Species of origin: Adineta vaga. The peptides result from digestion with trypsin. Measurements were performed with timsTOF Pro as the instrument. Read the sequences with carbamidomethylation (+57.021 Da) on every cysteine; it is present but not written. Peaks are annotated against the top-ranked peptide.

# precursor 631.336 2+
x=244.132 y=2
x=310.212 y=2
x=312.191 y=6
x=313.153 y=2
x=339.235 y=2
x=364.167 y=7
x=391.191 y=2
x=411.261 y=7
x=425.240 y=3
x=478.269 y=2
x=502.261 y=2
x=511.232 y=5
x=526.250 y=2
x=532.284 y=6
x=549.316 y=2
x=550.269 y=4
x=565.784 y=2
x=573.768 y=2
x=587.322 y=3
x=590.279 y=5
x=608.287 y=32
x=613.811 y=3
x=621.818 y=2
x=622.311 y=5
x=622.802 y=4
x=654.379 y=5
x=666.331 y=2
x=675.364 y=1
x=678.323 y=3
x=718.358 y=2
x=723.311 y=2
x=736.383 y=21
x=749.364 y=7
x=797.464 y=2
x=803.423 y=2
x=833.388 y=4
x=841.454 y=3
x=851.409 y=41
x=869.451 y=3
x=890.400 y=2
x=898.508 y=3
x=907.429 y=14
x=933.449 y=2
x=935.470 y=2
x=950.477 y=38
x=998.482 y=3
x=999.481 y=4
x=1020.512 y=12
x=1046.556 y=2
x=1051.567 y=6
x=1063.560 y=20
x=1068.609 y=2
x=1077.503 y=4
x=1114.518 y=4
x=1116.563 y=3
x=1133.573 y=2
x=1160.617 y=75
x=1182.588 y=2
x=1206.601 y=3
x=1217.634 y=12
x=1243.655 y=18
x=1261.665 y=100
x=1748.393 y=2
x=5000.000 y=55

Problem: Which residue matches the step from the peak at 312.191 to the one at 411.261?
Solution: Observed difference: 99.070. Matching residue: valine (V). Residue mass: 99.068.

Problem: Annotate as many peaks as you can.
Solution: 364.167 -> y3 +GCK, 511.232 -> y4 +F, 608.287 -> y5 +P, 736.383 -> y6 +K, 851.409 -> y7 +D, 950.477 -> y8 +V, 1063.560 -> y9 +L, 532.284 -> y9++, 1160.617 -> y10 +P, 312.191 -> b3 +TPL, 411.261 -> b4 +V, 654.379 -> b6 +DK, 898.508 -> b8 +PF, 478.269 -> b9++ +G, 833.388 -> y7-H2O, 933.449 -> y8-NH3, 1261.665 -> prec, 310.212 -> int PLV, 425.240 -> int PLVD

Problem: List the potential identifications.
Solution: TPLVDKPFGCK
Assignment confidence: near certain
Likely co-fragmented peptide: EILGTAQSVGCK (2+), giving 550.269 -> y5, 678.323 -> y6, 749.364 -> y7, 907.429 -> y9, 1020.512 -> y10